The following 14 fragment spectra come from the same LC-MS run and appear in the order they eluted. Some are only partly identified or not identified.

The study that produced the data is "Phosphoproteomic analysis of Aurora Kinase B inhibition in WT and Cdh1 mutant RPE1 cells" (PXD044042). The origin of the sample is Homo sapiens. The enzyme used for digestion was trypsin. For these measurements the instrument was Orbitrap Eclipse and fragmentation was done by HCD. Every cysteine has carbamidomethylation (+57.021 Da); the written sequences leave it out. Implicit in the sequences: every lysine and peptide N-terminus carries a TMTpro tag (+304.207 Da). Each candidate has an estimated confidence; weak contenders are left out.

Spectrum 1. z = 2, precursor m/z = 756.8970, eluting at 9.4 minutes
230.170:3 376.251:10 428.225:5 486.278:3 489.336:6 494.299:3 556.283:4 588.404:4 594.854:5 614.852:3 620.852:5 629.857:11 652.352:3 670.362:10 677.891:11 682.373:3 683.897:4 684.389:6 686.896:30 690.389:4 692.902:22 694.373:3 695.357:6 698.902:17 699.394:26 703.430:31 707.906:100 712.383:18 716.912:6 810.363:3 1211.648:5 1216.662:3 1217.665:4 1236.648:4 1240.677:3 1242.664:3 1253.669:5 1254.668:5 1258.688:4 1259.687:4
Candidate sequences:
1. AIVDQRPSS[Phospho]R [65%]
2. AIVDQRPS[Phospho]SR [35%]
The site of the modification is ambiguous.
Taxon: Homo sapiens
Annotation (top candidate):
p-H3PO4++	707.906
b4	703.430
y6-H3PO4	712.383
b1	376.251
b2	489.336
y4-H3PO4	428.225
b9-H3PO4++	620.852
b3	588.404
b6++	494.299
y6	810.363

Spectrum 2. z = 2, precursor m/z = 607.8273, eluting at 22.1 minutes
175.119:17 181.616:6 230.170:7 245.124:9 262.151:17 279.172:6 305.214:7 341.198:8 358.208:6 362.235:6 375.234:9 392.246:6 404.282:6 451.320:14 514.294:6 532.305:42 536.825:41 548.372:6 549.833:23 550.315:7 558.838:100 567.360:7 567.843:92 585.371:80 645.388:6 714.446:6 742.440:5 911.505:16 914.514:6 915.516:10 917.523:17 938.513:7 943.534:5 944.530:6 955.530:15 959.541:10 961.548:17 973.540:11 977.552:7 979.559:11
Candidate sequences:
1. GTS[Phospho]PLLSR [95%]
Formula: C43[13C]7H89N12[15N]2O18P
Matched intensity: 45%
Taxon: Homo sapiens
Termini: one end was not made by the enzyme
Residues the ladder does not order: T2-S3, P4-L5
Annotation:
p-H3PO4++	558.838
y5	585.371
b3-H3PO4	532.305
y1	175.119
y2	262.151
y3	375.234
y2-NH3	245.124
y5-H2O	567.360
tag ion	305.214
y3-NH3	358.208
b1	362.235
b5-H3PO4	742.440

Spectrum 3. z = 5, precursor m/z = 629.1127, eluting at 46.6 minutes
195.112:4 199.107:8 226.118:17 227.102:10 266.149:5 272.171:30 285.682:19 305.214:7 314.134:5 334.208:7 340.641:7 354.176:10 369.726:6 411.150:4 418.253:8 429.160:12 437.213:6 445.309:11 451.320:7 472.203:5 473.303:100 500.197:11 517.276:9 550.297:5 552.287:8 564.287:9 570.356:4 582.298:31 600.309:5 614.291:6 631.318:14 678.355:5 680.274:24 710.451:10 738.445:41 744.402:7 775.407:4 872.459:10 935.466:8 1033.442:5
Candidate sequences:
1. PAPPAPPPPQNLQPESDAPQQPGSS[Phospho]PR [50%]
2. PAPPAPPPPQNLQPESDAPQQPGS[Phospho]SPR [5%]
The site of the modification is ambiguous.
Annotation (top candidate):
b2	473.303
b5	738.445
y6-H3PO4	582.298
y2	272.171
y6	680.274
int. PQ	226.118
int. PPPPQN	631.318
int. PESD	429.160
a2	445.309
int. PESDA	500.197
a5	710.451
int. PQQ	354.176
int. PE	227.102
int. PPPPQ	517.276
y9-H3PO4	935.466
int. PE-CO	199.107
tag ion	305.214
y6++	340.641
int. PPQN	437.213
int. PPQNLQ	678.355
int. PPQNL	550.297
int. APP	266.149
int. PES	314.134
y9	1033.442
b3	570.356
int. PP	195.112

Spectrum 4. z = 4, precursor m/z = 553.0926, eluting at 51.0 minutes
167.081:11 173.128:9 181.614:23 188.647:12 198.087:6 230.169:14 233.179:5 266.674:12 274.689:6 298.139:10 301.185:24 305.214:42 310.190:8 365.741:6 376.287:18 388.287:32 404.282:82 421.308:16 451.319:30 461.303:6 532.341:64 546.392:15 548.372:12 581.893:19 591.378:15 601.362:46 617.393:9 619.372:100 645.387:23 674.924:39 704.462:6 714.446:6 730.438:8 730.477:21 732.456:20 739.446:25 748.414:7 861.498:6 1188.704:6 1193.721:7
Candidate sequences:
1. VQSLEGEKLS[Dehydrated]PK [90%]
Formula: C81[13C]21H172N18[15N]6O28
Matched intensity: 74%
Taxon: Homo sapiens
Residues the ladder does not order: G6-E7
Annotation:
b3	619.372
b1	404.282
b2	532.341
b3-H2O	601.362
tag ion	305.214
y7++	674.924
y1	451.319
y8++	739.446
y4	730.477
b4	732.456
y5++	581.893
a1	376.287
int. KL	546.392
a3	591.378
y2	548.372
int. S[Dehydrated]P	167.081
y3	617.393
y8-H2O++	730.438
int. EGEK	748.414
y2++	274.689
b5	861.498
b4-H2O	714.446
a4	704.462
y4++	365.741

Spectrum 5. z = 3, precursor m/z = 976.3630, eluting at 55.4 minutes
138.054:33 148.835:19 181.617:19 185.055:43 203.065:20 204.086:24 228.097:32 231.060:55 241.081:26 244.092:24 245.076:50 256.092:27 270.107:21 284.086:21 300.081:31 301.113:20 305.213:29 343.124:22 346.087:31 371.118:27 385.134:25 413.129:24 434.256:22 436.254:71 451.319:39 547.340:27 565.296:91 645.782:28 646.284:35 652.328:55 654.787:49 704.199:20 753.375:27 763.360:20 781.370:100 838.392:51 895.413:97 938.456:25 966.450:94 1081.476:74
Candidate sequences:
1. MESEGGADDS[Phospho]AEEGDLLDDDDNED [90%]
Formula: C104[13C]7H169N26[15N]2O60PS
Matched intensity: 62%
Taxon: Homo sapiens
Termini: one end was not made by the enzyme
Residues the ladder does not order: D9-D24
Annotation:
b4	781.370
b6	895.413
b7	966.450
b2	565.296
b8	1081.476
b1	436.254
int. DD	231.060
b3	652.328
b5	838.392
y2-H2O	245.076
int. DDD	346.087
tag ion	305.213
a4	753.375
a7	938.456
int. NE	244.092
b4-H2O	763.360
y6-H2O	704.199
int. DD-CO	203.065
int. GGAD	301.113

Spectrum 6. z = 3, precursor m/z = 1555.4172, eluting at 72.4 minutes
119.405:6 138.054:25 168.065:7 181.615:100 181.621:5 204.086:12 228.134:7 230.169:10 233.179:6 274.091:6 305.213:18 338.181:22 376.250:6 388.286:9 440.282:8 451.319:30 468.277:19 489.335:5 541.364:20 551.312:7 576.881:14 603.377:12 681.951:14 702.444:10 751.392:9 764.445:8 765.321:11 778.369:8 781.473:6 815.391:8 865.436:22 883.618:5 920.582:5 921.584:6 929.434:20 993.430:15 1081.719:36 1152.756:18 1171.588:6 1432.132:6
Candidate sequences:
1. YM[Oxidation]AENPTAGVVQEEEEDNLEYDS[Phospho]DGNPIAPTKK picked at isotope +2 [45%]
2. YM[Oxidation]AENPT[Phospho]AGVVQEEEEDNLEYDSDGNPIAPTKK picked at isotope +2 [35%]
The site of the modification is ambiguous.
Taxon: Homo sapiens
Annotation (top candidate):
y4	1081.719
y1	451.319
b5-CH4SO	865.436
y4++	541.364
b5	929.434
b1	468.277
tag ion	305.213
y5	1152.756
y7++	681.951
y5++	576.881
int. APTK	702.444
b4-CH4SO	751.392
b4	815.391
a1	440.282
b2-CH4SO	551.312
int. AGV	228.134
y2	883.618

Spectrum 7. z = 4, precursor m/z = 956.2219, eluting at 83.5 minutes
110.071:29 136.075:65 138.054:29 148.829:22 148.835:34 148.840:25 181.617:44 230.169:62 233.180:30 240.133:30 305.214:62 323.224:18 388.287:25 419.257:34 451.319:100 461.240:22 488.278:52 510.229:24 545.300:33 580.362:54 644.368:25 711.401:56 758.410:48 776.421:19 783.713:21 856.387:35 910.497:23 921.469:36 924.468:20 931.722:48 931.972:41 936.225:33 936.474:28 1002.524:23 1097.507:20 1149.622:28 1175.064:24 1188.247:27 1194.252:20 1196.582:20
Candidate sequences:
1. NS[Phospho]GVNYLILDDDDRERPWEPAAAQMEK picked at isotope +1 [90%]
Formula: C150[13C]14H257N40[15N]4O56PS
Matched intensity: 49%
Taxon: Homo sapiens
Residues the ladder does not order: S2-N5, Y6-E19, P20-A22, A23-Q24
Annotation:
y1	451.319
Imm-Y	136.075
tag ion	305.214
y3	711.401
y2	580.362
b2-H3PO4	488.278
b5-H3PO4	758.410
b6-H3PO4	921.469
b5	856.387
b1	419.257
b3-H3PO4	545.300
int. PAA	240.133
y8	1149.622
b4-H3PO4	644.368
y5	910.497

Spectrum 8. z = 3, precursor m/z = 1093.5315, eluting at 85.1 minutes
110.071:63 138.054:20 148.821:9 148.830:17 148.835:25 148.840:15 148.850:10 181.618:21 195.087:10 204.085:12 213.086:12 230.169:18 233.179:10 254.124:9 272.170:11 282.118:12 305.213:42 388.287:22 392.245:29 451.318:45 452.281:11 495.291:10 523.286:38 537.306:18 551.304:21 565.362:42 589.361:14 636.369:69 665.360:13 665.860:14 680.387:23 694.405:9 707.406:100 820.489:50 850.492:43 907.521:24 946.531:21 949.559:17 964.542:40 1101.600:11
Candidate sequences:
1. SMLAISGHLDS[Phospho]DDDSGSGSLVGIDNK [30%]
2. SMLAISGHLDSDDDS[Phospho]GSGSLVGIDNK [25%]
3. SMLAISGHLDSDDDSGSGS[Phospho]LVGIDNK [25%]
4. SMLAISGHLDSDDDSGS[Phospho]GSLVGIDNK [20%]
The site of the modification is ambiguous.
Taxon: Homo sapiens
Annotation (top candidate):
b4	707.406
b3	636.369
Imm-H	110.071
b5	820.489
y1	451.318
y5	850.492
y2	565.362
tag ion	305.213
b7	964.542
b2	523.286
b1	392.245
b6	907.521
y3	680.387
b8++	551.304
b7-H2O	946.531
y6	949.559
b10++ M+1	665.860
b10++	665.360
int. SGH	282.118
b8	1101.600
int. GH	195.087
a2	495.291

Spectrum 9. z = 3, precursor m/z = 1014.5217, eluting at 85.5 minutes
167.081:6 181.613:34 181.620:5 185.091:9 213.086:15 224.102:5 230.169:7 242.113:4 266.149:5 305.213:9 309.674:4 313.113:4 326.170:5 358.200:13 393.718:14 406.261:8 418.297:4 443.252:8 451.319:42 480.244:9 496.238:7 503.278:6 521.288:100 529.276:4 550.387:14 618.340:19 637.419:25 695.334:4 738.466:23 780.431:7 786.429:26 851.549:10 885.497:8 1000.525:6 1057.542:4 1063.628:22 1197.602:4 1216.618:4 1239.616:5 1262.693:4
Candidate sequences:
1. TDPPAVN[Deamidated]GAS[Phospho]LGPSISEPDLTSVK [90%]
Formula: C117[13C]14H216N27[15N]4O48P
Matched intensity: 76%
Taxon: Homo sapiens
Residues the ladder does not order: P4-A5, A9-E17, P18-D19
Annotation:
b2	521.288
y1	451.319
b5	786.429
y3	637.419
y4	738.466
y7	1063.628
b3	618.340
int. DP	213.086
y2	550.387
y5	851.549
int. PPAVN[Deamidated]	480.244
tag ion	305.213
int. PS	185.091
b6	885.497
b1	406.261
y12-NH3++	780.431
b7	1000.525
int. PS-H2O	167.081
b2-H2O	503.278
int. PDL	326.170
int. GPS-H2O	224.102
int. PPA	266.149
int. GPS	242.113
b10-H3PO4	1197.602
b8	1057.542

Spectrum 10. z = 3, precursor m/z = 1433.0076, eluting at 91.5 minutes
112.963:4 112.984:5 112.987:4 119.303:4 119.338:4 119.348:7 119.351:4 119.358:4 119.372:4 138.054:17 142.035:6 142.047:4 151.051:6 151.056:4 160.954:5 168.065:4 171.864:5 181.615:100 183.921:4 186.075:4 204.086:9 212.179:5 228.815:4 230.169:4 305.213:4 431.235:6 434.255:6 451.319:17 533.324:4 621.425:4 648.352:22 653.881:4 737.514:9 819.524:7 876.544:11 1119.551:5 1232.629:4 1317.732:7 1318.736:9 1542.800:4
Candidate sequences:
1. EVDPSTGELQS[Phospho]LQMPESEGPSS[Phospho]LDPSQEGPTGLK picked at isotope +2 [20%]
2. EVDPSTGELQS[Phospho]LQMPESEGPS[Phospho]SLDPSQEGPTGLK picked at isotope +2 [20%]
3. EVDPSTGELQS[Phospho]LQMPES[Phospho]EGPSSLDPSQEGPTGLK picked at isotope +2 [20%]
4. EVDPSTGELQSLQMPESEGPS[Phospho]S[Phospho]LDPSQEGPTGLK picked at isotope +2 [10%]
The site of the modification is ambiguous.
Annotation (top candidate):
b3	648.352
y1	451.319
y6	876.544
y10 M+1	1318.736
y5	819.524
y10	1317.732
b1	434.255
b8	1119.551
y3	621.425
tag ion	305.213
b9	1232.629
b12-H3PO4	1542.800
b2	533.324

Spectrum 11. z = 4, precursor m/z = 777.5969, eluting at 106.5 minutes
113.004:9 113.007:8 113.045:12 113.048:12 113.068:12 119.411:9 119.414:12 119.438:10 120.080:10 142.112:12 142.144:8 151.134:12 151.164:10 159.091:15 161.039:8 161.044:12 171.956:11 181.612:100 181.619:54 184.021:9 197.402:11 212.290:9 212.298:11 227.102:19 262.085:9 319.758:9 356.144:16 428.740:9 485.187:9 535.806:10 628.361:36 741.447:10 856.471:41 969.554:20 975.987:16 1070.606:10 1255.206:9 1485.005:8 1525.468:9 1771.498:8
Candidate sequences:
1. PPEIDITCWDADPVPEEEEGFEGGD [60%]
Annotation:
b5	856.471
b3	628.361
b6	969.554
int. PEE	356.144
Imm-W	159.091
b4	741.447
Imm-F	120.080
b7	1070.606
int. PEEE	485.187

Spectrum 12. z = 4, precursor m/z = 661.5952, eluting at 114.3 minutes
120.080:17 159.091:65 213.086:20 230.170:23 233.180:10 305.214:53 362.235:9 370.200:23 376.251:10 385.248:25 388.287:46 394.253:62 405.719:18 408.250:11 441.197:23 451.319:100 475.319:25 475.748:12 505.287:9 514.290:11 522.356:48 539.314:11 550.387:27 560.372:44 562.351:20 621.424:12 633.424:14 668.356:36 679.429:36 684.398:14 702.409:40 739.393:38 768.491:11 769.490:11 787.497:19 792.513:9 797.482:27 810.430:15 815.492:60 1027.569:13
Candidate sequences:
1. AYEAFRQACM[Oxidation]DRDSAVK picked at isotope +1 [75%]
Annotation:
y1	451.319
tag ion	305.214
b4	739.393
b3	668.356
y2	550.387
Imm-F	120.080
y3	621.424
b2	539.314
b1	376.251

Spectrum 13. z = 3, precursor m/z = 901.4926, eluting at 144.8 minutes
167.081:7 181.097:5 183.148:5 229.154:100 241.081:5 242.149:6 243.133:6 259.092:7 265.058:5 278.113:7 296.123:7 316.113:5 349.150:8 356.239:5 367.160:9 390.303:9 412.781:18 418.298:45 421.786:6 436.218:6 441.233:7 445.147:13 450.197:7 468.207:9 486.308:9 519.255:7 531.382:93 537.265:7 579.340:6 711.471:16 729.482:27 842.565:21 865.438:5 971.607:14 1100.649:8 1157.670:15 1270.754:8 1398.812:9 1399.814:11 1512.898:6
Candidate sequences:
1. IIPTLEEGLQLPS[Phospho]PTATSQLPL [65%]
2. IIPTLEEGLQLPSPTATS[Phospho]QLPL [10%]
3. IIPTLEEGLQLPSPTAT[Phospho]SQLPL [5%]
4. IIPTLEEGLQLPSPT[Phospho]ATSQLPL [5%]
The site of the modification is ambiguous.
Taxon: Homo sapiens
Annotation (top candidate):
y2	229.154
b2	531.382
b1	418.298
b4	729.482
b5	842.565
b4-H2O	711.471
b8	1157.670
b6	971.607
b10 M+1	1399.814
b10	1398.812
a1	390.303
b7	1100.649
b9	1270.754
int. PTLE	441.233
int. EE	259.092
int. LE	243.133
int. LQ	242.149
int. EE-H2O	241.081
int. EEG	316.113
int. PS[Phospho]	265.058

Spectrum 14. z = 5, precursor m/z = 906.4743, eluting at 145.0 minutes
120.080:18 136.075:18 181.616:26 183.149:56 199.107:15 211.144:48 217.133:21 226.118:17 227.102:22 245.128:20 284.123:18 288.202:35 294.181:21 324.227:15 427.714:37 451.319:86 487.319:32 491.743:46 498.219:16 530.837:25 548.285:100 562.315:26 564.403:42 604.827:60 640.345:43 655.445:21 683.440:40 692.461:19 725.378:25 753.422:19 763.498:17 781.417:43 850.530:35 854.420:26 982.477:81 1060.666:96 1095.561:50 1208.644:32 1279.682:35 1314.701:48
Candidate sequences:
1. SSEM[Oxidation]NILIPQDGDYREFPIPEQFKTAWDGSK picked at isotope +1 [60%]
2. EQYSRLSGGGHYNSFSPDLALDSPGTDHFVIIAQLK [10%]
The evidence is split between these peptides.
Annotation (top candidate):
y1	451.319
b6	982.477
b7	1095.561
b8	1208.644
Imm-Y	136.075
Imm-F	120.080